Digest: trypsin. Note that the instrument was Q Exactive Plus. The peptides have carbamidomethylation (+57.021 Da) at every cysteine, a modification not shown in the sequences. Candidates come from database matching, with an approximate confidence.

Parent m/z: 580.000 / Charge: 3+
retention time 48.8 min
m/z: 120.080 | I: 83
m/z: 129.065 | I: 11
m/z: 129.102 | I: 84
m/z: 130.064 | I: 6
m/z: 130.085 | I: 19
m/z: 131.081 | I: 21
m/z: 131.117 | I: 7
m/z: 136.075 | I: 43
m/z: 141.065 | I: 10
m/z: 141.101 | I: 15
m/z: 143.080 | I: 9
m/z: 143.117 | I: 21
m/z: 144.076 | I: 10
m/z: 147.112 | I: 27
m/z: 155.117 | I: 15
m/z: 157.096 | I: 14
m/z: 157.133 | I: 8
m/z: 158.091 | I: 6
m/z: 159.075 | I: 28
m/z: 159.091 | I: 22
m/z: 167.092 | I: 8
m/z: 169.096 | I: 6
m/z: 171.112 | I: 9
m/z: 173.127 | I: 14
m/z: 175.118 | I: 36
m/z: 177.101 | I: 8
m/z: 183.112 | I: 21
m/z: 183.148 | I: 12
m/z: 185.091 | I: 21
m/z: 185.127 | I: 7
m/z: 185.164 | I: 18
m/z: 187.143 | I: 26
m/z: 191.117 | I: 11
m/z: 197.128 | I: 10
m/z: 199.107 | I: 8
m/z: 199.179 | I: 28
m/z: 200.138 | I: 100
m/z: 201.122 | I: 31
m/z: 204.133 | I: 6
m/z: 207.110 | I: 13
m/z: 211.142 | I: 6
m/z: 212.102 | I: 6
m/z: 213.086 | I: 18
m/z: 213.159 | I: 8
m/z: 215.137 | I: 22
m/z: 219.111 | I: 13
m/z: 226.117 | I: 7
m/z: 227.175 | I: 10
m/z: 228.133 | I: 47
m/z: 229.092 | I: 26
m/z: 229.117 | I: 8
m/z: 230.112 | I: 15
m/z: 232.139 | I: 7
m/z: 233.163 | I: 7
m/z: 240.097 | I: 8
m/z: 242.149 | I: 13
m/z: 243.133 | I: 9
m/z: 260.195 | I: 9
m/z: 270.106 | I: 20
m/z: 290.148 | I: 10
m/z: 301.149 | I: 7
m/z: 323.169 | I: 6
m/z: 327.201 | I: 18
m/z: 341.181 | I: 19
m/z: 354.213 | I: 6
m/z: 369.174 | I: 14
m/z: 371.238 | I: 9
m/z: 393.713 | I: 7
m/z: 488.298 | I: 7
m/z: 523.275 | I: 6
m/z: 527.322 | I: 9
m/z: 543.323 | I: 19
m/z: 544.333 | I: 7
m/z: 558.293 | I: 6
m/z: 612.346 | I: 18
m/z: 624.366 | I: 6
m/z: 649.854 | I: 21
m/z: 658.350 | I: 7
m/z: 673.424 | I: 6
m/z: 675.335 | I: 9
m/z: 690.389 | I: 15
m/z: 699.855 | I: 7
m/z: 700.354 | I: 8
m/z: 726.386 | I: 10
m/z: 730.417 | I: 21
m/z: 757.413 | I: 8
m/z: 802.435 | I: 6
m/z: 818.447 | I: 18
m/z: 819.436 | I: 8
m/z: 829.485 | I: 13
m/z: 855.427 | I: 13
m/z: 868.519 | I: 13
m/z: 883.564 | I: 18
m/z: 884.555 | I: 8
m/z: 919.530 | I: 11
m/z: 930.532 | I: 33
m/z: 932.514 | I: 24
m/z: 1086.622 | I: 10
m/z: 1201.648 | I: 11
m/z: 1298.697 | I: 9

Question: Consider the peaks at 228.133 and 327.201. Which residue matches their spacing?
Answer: The residue mass of valine (V) is 99.068, which matches the gap of 99.068.

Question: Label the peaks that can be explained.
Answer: 147.112 is y1; 730.417 is y6; 829.485 is y7; 930.532 is y8; 1086.622 is y10; 1201.648 is y11; 1298.697 is y12; 649.854 is y12 2+; 228.133 is b2; 327.201 is b3; 129.102 is y1-H2O; 130.085 is y1-NH3; 200.138 is a2; 270.106 is internal PDG; 369.174 is internal PDGV

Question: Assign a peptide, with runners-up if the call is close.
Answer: {"NIVIPDGVTVEINARK": "firm"}

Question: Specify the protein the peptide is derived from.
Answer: Large ribosomal subunit protein uL6 alpha-beta domain-containing protein (PHATRDRAFT_19025, B7FUB2), residues 9 to 24.